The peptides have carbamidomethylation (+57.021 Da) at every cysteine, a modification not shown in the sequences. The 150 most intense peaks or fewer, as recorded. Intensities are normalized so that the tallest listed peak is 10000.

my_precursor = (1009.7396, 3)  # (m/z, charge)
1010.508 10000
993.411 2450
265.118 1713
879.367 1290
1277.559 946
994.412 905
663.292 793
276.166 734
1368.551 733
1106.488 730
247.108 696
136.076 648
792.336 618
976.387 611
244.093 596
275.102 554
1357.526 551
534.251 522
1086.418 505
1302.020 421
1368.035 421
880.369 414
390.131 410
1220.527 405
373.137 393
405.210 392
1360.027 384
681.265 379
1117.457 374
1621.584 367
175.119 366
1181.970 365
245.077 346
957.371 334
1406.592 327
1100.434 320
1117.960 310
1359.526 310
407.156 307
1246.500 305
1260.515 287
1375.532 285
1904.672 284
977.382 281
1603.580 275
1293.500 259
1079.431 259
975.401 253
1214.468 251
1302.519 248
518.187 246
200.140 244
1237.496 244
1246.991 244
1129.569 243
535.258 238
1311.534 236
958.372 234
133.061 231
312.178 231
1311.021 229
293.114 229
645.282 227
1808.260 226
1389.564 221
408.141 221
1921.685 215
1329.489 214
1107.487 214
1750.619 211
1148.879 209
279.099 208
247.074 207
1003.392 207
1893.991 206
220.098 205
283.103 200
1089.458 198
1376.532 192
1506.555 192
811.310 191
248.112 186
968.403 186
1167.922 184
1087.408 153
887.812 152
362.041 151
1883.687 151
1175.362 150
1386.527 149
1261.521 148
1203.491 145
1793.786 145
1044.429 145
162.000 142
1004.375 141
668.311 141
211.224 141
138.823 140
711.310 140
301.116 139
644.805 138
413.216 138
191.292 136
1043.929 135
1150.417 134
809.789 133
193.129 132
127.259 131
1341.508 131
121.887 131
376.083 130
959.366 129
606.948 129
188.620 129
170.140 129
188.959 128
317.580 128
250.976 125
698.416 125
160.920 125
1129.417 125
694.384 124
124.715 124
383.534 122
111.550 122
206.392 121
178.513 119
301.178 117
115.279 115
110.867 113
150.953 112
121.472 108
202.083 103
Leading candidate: EYDQEEFRYDMDEGNINSEEEETR
Chance of being right: 99%
Molecular formula: C124H179N33O54S | Calculated mass: 3026.1996 Da | Error: -0.9 ppm | Bonds covered: 21 of 23 | Species: Homo sapiens | Neutral mass: 3026.197 Da
Marked peaks:
m/z 136.08: imm Y
m/z 175.12: y1
m/z 202.08: internal-NS
m/z 244.09: internal-DQ
m/z 245.08: internal-DE
m/z 247.07: internal-DM
m/z 265.12: a2
m/z 275.10: b2-H2O
m/z 276.17: y2
m/z 279.10: internal-YD
m/z 293.11: b2
m/z 390.13: b3-H2O
m/z 405.21: y3
m/z 407.16: internal-YDQ
m/z 408.14: b3
m/z 518.19: b4-H2O
m/z 534.25: y4
m/z 535.26: y4 isotope
m/z 645.28: y5-H2O
m/z 663.29: y5
m/z 792.34: y6
m/z 811.31: b12++
m/z 879.37: y7
m/z 880.37: y7 isotope
m/z 957.37: y16-NH3++
m/z 975.40: y8-H2O
m/z 976.39: y8-NH3
m/z 977.38: y8-NH3 isotope
m/z 993.41: y8
m/z 994.41: y8 isotope
m/z 1043.93: y17++
m/z 1044.43: y17++ isotope
m/z 1079.43: b8-H2O
m/z 1089.46: y9-NH3
m/z 1106.49: y9
m/z 1107.49: y9 isotope
m/z 1117.46: y18++
m/z 1117.96: y18++ isotope
m/z 1181.97: y19++
m/z 1203.49: y10-NH3
m/z 1220.53: y10
m/z 1237.50: y20-H2O++
m/z 1246.50: y20++
m/z 1260.52: b9
m/z 1261.52: b9 isotope
m/z 1277.56: y11
m/z 1302.02: y21-NH3++
m/z 1302.52: y21-NH3++ isotope
m/z 1357.53: b10-H2O
m/z 1359.53: y22-NH3++
m/z 1360.03: y22-NH3++ isotope
m/z 1368.04: y22++
m/z 1375.53: b10
m/z 1376.53: b10 isotope
m/z 1389.56: y12-NH3
m/z 1406.59: y12
m/z 1506.56: b11
m/z 1603.58: b12-H2O
m/z 1621.58: b12
m/z 1750.62: b13
m/z 1904.67: b15-NH3
m/z 1921.69: b15

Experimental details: Sample: Homo sapiens. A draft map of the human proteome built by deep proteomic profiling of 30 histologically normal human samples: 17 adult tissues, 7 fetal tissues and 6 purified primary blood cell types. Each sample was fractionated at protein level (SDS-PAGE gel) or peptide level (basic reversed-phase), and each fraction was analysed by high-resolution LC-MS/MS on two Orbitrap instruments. The sample: clinical group: histologically normal; time: adult; material: testis; extract: basic reversed-phase peptide fractionation; method: basic reversed-phase fractionation, LTQ Orbitrap Elite; fraction: 14. Proteolysis: trypsin. Fragmentation technique: HCD.